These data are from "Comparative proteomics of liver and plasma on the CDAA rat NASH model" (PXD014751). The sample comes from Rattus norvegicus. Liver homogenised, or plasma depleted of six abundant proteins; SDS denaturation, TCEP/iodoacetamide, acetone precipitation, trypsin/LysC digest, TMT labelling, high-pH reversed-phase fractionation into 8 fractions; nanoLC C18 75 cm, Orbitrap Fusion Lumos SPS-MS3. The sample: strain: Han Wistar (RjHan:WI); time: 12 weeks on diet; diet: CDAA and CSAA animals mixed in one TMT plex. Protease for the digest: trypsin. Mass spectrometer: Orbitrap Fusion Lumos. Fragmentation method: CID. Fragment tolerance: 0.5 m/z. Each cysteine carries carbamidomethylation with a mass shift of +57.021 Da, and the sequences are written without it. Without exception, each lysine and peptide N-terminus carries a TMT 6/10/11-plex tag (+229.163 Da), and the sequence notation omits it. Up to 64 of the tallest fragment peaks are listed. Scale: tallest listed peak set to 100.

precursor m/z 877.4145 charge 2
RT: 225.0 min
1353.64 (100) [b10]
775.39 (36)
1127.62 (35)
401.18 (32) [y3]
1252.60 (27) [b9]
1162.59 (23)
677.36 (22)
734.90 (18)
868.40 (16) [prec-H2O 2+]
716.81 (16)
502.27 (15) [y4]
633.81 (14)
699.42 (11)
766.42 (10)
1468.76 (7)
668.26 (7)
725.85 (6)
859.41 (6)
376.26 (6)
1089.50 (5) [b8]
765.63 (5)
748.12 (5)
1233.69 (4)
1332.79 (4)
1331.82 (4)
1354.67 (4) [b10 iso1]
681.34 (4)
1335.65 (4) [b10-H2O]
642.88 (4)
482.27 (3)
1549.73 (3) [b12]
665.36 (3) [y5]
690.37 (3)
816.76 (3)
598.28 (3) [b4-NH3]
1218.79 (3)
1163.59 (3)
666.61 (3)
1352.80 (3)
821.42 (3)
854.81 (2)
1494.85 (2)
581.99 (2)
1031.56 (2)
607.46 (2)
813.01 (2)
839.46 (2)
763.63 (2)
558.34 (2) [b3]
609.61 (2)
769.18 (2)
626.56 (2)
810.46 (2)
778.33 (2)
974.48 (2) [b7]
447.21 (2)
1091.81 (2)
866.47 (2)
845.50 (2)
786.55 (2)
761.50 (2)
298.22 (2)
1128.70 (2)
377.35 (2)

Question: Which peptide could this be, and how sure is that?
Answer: {"AAWGEETDYTPVW": "99%"}

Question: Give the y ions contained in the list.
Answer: y3, y4 and y5.